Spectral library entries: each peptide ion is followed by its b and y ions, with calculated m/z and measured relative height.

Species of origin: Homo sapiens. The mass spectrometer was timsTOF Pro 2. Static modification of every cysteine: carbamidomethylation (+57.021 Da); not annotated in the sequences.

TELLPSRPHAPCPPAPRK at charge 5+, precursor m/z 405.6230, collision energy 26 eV
333.208  84 (y6++),
344.182  50 (b3),
400.267  83 (y3),
568.357  100 (y5),
614.324  73 (y11++),
665.409  40 (y6),
825.440  48 (y7)

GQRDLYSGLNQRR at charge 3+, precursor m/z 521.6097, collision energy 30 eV
342.188  79 (b3),
415.733  95 (y7++),
439.212  73 (b8++),
457.215  65 (b4),
497.265  82 (y8++),
553.807  91 (y9++),
570.299  66 (b5),
573.322  53 (y4),
611.320  72 (y10++),
616.805  17 (b11++),
686.406  77 (y5),
694.855  100 (b12++),
733.363  44 (b6),
743.427  59 (y6),
753.400  50 (y12++),
820.395  50 (b7),
830.459  27 (y7),
877.416  80 (b8),
990.500  53 (b9)

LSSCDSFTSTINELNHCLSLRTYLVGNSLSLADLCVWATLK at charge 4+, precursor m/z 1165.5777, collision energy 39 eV
260.197  59 (y2),
288.155  66 (b3),
361.245  51 (y3),
432.282  63 (y4),
618.361  74 (y5),
688.866  64 (y12++),
717.429  68 (y6),
745.408  100 (y13++),
797.313  16 (b7),
877.460  24 (y7),
898.361  15 (b8),
990.544  35 (y8),
1105.571  54 (y9),
1176.608  32 (y10),
1290.696  48 (y23++),
1376.724  51 (y12)

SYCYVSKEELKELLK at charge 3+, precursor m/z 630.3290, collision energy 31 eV
251.103  11 (b2),
372.255  10 (y6++),
373.281  15 (y3),
411.133  12 (b3),
436.776  9 (y7++),
502.324  11 (y4),
565.345  6 (y9++),
573.742  15 (b9++),
574.197  28 (b4),
608.861  7 (y10++),
630.284  4 (b10++),
630.419  11 (y5),
658.395  29 (y11++),
673.265  6 (b5),
739.927  18 (y12++),
743.503  8 (y6),
758.853  17 (b12++),
815.395  9 (b13++),
819.942  100 (y13++),
871.937  11 (b14++),
872.545  9 (y7),
888.392  7 (b7),
901.474  7 (y14++),
1001.588  5 (y8),
1017.435  10 (b8),
1129.683  8 (y9),
1146.477  8 (b9),
1216.715  5 (y10),
1259.561  5 (b10),
1315.783  7 (y11)

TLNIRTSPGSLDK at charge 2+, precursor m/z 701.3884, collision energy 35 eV
262.140  56 (y2),
329.182  100 (b3),
375.224  48 (y3),
462.256  55 (y4),
598.367  64 (b5),
616.330  49 (y6),
703.362  49 (y7),
786.447  43 (b7),
804.410  22 (y8),
940.521  43 (b9),
960.511  73 (y9),
1027.553  49 (b10),
1073.595  44 (y10),
1140.637  66 (b11),
1187.638  52 (y11),
1255.664  32 (b12)

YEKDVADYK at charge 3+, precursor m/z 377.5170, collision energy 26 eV
310.176  77 (y2),
425.203  91 (y3),
496.240  62 (y4),
536.235  93 (b4),
595.309  60 (y5),
635.304  73 (b5),
706.341  43 (b6),
710.336  100 (y6)

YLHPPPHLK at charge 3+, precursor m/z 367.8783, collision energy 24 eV
260.197  67 (y2),
344.711  64 (y6++),
397.256  74 (y3),
413.240  85 (y7++),
414.214  58 (b3),
511.266  76 (b4),
591.361  56 (y5),
688.414  100 (y6)

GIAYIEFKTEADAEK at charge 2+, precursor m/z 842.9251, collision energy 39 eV
242.150  100 (b3),
276.155  84 (y2),
347.193  81 (y3),
405.213  85 (b4),
518.297  66 (b5),
533.257  70 (y5),
647.340  40 (b6),
662.299  78 (y6),
763.347  100 (y7),
794.408  62 (b7),
891.442  98 (y8),
922.503  50 (b8),
1023.551  70 (b9),
1038.510  38 (y9),
1167.553  90 (y10),
1280.637  32 (y11),
1338.658  10 (b12),
1514.737  17 (y13)

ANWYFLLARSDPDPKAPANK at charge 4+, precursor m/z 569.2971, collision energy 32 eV
261.156  51 (y2),
363.219  99 (y7++),
372.167  45 (b3),
420.732  46 (y8++),
429.246  100 (y4),
469.259  58 (y9++),
500.283  94 (y5),
628.378  70 (y6),
683.857  19 (y13++),
725.430  52 (y7),
740.399  50 (y14++),
795.382  39 (b6),
796.941  28 (y15++),
840.457  32 (y8),
870.476  48 (y16++),
937.510  13 (y9),
952.007  40 (y17++),
1135.605  22 (b9),
1337.664  25 (b11)

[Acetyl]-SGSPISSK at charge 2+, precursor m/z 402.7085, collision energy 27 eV
234.145  31 (y2),
274.103  34 (b3),
321.177  100 (y3),
371.156  73 (b4),
434.261  4 (y4),
484.240  29 (b5),
571.272  31 (b6),
618.346  14 (y6),
675.367  25 (y7)

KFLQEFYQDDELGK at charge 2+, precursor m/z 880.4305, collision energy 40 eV
204.134  100 (y2),
317.218  57 (y3),
446.261  57 (y4),
517.313  44 (b4),
561.288  69 (y5),
646.356  28 (b5),
676.315  54 (y6),
793.424  41 (b6),
804.373  54 (y7),
956.488  26 (b7),
967.437  46 (y8),
1084.546  29 (b8),
1114.505  38 (y9),
1199.573  27 (b9),
1243.548  37 (y10),
1314.600  36 (b10),
1371.606  42 (y11),
1443.643  43 (b11),
1556.727  18 (b12)

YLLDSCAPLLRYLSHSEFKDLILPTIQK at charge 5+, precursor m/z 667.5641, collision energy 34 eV
293.682  20 (y5++),
388.255  13 (y3),
390.239  7 (b3),
489.303  20 (y4),
586.356  100 (y5),
592.298  25 (b5),
699.440  16 (y6),
812.524  19 (y7),
823.365  17 (b7),
833.437  15 (b14++),
878.486  16 (y15++),
925.608  5 (y8),
945.483  19 (b16++),
1010.004  18 (b17++),
1016.559  23 (y17++),
1040.635  14 (y9),
1168.730  18 (y10),
1256.220  15 (y21++),
1291.739  16 (y22++)

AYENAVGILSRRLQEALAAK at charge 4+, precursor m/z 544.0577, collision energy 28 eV
235.108  53 (b2),
364.150  47 (b3),
549.230  18 (b5),
665.865  100 (b12++),
763.462  61 (y14++),
812.996  8 (y15++),
943.018  32 (b17++)

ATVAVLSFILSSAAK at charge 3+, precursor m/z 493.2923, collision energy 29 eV
272.160  49 (b3),
343.198  52 (b4),
442.266  63 (b5),
463.251  100 (y5),
576.335  65 (y6),
689.419  53 (y7)